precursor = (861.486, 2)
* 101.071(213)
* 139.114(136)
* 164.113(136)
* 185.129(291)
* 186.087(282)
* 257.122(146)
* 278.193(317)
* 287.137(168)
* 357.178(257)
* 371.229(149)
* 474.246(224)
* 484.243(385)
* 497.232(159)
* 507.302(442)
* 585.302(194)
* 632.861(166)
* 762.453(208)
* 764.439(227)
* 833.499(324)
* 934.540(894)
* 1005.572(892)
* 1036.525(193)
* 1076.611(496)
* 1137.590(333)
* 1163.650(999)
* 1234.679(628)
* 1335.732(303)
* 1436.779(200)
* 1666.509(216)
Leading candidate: IATTTASAATAAAIGATPR[+6.0201] - very likely
PTMs: a heavy SILAC label on R19
Elemental formula: C66[13C]6H126N22O26
Calculated mass: 1720.9415 Da
Intensity explained: 64%
Bonds covered: 12 of 18
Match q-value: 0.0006
Source protein: Nuclear mitotic apparatus protein 1 (NUMA1, Q14980)
Residues: 2090-2108
Measured neutral mass: 1720.957 Da
Annotated peaks: 278.193 = y2+ +PR[+6.0201], 507.302 = y5+ +GAT, 762.453 = y8+ +AAI, 833.499 = y9+ +A, 934.540 = y10+ +T, 1005.572 = y11+ +A, 1076.611 = y12+ +A, 1163.650 = y13+ +S, 1234.679 = y14+ +A, 1335.732 = y15+ +T, 1436.779 = y16+ +T, 185.129 = b2+ +IA, 164.113 = y1-NH3+

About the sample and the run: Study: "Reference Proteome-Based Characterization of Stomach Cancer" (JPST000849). organism=Homo sapiens. The sample: strain: SNU-1; material: cells; health: stomach cancer; fraction: fraction 7. Protein digestion was performed with trypsin. Recorded with HCD fragmentation (instrument: Q Exactive).